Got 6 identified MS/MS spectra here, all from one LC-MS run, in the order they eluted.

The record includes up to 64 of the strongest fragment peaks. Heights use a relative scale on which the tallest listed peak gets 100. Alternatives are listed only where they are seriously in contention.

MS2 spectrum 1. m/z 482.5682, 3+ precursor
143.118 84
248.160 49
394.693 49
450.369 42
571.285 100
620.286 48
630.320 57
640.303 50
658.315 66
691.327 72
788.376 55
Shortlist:
1. VREGESPAENETK | 0.90
Cleavages seen: 5 of 12; Source protein: Caveolae associated protein 2 (CAVIN2, A0A9L0RPJ3); Observed mass: 1444.683 Da
Labelled peaks: 248.160 = y(2); 394.693 = y(7)++; 571.285 = b(5); 620.286 = y(5); 630.320 = a(6); 640.303 = b(6)-H2O; 658.315 = b(6); 691.327 = y(6); 788.376 = y(7)

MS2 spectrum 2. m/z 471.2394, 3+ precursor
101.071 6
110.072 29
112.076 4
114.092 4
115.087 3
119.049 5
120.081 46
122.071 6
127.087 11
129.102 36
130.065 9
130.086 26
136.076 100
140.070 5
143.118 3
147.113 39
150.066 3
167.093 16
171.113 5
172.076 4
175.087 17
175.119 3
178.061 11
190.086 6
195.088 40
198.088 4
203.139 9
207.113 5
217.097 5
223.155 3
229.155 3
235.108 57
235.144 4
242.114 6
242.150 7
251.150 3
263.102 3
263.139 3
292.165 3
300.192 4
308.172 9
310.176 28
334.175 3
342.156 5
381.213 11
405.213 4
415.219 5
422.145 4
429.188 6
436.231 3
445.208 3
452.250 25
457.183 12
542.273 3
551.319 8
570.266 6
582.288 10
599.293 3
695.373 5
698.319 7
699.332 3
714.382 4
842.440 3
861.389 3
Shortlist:
1. DFGHIQYVAAYK | 0.99
Cleavages seen: 9 of 11; Observed mass: 1410.696 Da
Labelled peaks: 101.071 = imm. Q; 110.072 = imm. H; 120.081 = imm. F; 129.102 = y(1)-H2O; 130.086 = y(1)-NH3; 136.076 = imm. Y; 143.118 = internal-VA-CO; 147.113 = y(1); 167.093 = internal-GH-CO; 171.113 = internal-VA; 195.088 = internal-GH; 223.155 = internal-HI-CO; 235.108 = a(2); 235.144 = internal-YV-CO; 242.150 = internal-IQ; 251.150 = internal-HI; 263.102 = b(2); 263.139 = internal-YV; 292.165 = y(2)-H2O; 308.172 = internal-GHI; 310.176 = y(2); 334.175 = internal-YVA; 342.156 = internal-FGH; 381.213 = y(3); 405.213 = internal-IQY; 429.188 = a(4); 436.231 = internal-GHIQ; 452.250 = y(4); 457.183 = b(4); 542.273 = a(5); 551.319 = y(5); 570.266 = b(5); 698.319 = b(6); 714.382 = y(6); 842.440 = y(7); 861.389 = b(7)

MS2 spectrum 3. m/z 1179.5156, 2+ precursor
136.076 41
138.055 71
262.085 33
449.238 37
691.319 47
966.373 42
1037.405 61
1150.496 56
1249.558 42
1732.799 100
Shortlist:
1. C(cam)TYSNPEGTVVLAC(cam)DEVQC(cam)R | 0.90
Cleavages seen: 7 of 19; Source protein: Carboxypeptidase N subunit 2 (CPN2, A0A9L0SFU2); Observed mass: 2357.017 Da
Labelled peaks: 136.076 = imm. Y; 262.085 = b(2); 691.319 = y(5); 966.373 = y(7); 1037.405 = y(8); 1150.496 = y(9); 1249.558 = y(10); 1732.799 = y(15)

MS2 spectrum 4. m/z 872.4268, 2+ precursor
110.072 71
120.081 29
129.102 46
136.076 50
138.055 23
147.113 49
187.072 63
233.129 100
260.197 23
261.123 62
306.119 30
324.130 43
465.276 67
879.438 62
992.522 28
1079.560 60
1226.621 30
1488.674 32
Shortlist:
1. GEAPYFSLTSTEQSVK | 0.90
Cleavages seen: 6 of 15; Source protein: Nidogen 2 (NID2, F6VYL1); Observed mass: 1742.839 Da
Labelled peaks: 120.081 = imm. F; 129.102 = y(1)-H2O; 136.076 = imm. Y; 147.113 = y(1); 187.072 = b(2); 233.129 = internal-PY-CO; 261.123 = internal-PY; 879.438 = y(8); 992.522 = y(9); 1079.560 = y(10); 1226.621 = y(11)

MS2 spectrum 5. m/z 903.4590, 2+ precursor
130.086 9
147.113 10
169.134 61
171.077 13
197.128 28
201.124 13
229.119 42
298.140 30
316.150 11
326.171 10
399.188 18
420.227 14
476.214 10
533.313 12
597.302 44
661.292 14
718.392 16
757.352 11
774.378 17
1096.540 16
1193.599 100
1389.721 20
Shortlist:
1. IDSTPVPGGTYNALC(cam)IK | 0.99
Cleavages seen: 9 of 16; Source protein: Sushi domain containing 5 (SUSD5, A0A9L0R1M5); Observed mass: 1804.903 Da
Labelled peaks: 130.086 = y(1)-NH3; 147.113 = y(1); 169.134 = internal-PV-CO; 197.128 = internal-PV; 201.124 = a(2); 229.119 = b(2); 298.140 = b(3)-H2O; 316.150 = b(3); 399.188 = b(4)-H2O; 420.227 = y(3); 476.214 = internal-PGGTY; 533.313 = y(4); 597.302 = y(11)++; 718.392 = y(6); 1096.540 = y(10); 1193.599 = y(11); 1389.721 = y(13)

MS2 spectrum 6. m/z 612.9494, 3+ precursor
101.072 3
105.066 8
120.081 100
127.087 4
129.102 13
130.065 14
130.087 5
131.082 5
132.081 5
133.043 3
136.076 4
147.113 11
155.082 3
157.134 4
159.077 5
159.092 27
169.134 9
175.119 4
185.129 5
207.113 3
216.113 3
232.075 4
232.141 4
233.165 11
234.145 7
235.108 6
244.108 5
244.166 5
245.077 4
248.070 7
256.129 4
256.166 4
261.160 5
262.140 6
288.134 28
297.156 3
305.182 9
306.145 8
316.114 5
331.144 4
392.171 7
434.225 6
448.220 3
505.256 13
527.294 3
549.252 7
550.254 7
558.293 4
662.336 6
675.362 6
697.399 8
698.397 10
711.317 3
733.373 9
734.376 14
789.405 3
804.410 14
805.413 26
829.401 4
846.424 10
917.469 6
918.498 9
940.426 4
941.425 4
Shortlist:
1. SC(cam)VC(cam)AVGWAGNGLLC(cam)GR | 0.99
Cleavages seen: 9 of 16; Source protein: Cartilage oligomeric matrix protein (COMP, F6U3D3); Observed mass: 1835.826 Da
Labelled peaks: 133.043 = imm. C(cam); 159.092 = imm. W; 175.119 = y(1); 232.141 = y(2); 248.070 = b(2); 392.171 = y(3); 505.256 = y(4); 675.362 = y(6); 789.405 = y(7); 829.401 = y(8)-NH3; 846.424 = y(8); 917.469 = y(9)

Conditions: Source organism: Equus caballus. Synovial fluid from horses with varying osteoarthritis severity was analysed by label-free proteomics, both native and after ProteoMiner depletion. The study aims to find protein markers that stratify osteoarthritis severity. Digest: trypsin. Instrument: Q Exactive.